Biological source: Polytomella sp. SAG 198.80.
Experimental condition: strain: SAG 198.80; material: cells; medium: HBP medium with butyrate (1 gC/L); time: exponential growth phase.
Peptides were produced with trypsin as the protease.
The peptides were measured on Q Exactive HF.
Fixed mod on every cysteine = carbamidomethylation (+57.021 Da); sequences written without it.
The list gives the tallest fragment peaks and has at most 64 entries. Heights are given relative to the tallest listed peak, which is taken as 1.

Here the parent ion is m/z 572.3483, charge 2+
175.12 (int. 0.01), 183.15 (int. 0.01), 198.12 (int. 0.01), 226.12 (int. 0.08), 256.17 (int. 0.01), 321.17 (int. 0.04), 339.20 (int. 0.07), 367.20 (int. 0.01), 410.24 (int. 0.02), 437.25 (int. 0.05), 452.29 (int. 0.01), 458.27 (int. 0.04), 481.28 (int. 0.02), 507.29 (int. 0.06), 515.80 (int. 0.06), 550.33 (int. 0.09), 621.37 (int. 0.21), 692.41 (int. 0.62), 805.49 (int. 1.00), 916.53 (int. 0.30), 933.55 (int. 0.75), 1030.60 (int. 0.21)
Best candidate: LPQLAAIVYR, probability 99%
Mods: none | Precursor error: +0.8 ppm | Explained intensity: 98% | From protein: Citrate synthase (PPAR00522_LOCUS15355, A0A6U0X887) | Position in protein: 211-220 | Neutral mass: 1142.682 Da | Order not fixed by the main ion series: V8-Y9
Peak labels:
y7: 805.49
y8: 933.55
y6: 692.41
y8-17: 916.53
y5: 621.37
y9: 1030.60
y4: 550.33
internal PQ: 226.12
b3: 339.20
y9-17^2: 507.29
y9^2: 515.80
y3: 437.25
internal PQLA: 410.24
internal PQLAA: 481.28
a2: 183.15
internal PQ-28: 198.12
y1: 175.12
b4: 452.29
internal LAA: 256.17